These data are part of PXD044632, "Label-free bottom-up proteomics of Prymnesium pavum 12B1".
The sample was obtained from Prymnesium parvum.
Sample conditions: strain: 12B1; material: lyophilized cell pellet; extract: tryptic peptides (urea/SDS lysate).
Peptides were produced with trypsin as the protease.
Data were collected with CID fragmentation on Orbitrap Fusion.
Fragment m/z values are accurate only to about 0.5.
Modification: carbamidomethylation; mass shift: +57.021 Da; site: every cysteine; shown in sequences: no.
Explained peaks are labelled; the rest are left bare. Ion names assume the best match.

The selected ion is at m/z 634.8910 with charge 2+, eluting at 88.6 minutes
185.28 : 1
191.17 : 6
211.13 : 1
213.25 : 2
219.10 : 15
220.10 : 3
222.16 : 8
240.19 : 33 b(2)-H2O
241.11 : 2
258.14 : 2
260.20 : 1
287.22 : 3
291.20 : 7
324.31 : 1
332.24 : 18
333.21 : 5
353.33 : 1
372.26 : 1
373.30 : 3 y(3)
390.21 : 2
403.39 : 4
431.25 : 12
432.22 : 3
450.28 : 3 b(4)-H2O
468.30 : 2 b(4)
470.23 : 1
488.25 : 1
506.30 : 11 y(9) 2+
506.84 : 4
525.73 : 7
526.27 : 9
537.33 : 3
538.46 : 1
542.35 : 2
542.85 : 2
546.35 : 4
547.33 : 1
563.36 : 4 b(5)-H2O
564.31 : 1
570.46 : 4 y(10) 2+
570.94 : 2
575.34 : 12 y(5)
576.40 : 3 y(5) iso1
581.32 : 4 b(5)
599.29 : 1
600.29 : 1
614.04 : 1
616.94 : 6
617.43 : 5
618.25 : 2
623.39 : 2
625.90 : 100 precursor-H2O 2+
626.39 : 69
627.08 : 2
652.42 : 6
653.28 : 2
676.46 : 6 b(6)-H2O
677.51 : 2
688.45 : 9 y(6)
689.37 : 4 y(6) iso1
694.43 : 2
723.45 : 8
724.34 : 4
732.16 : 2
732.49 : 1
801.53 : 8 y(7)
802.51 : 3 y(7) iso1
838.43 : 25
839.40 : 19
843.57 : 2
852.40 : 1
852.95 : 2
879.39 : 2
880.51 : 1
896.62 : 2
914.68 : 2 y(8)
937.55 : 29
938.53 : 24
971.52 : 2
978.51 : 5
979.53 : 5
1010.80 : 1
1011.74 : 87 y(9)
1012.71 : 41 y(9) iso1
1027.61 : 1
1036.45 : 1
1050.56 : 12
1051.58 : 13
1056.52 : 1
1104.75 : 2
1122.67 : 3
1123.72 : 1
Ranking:
  EKPILISDLLK, probability 0.99
Modifications: none; Elemental formula: C59H105N13O17; Calculated monoisotopic mass: 1267.7751 Da; Error: -6.1 ppm; Intensity explained: 45%; Cleavages seen: 7 of 10; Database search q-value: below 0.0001; Source protein: Glycerol-3-phosphate dehydrogenase [NAD(+)] (AB1Y20_003478, A0AB34JF36); Position in protein: 156-166; Organism: Prymnesium parvum; Residues the ladder does not order: S7-D8, L9-K11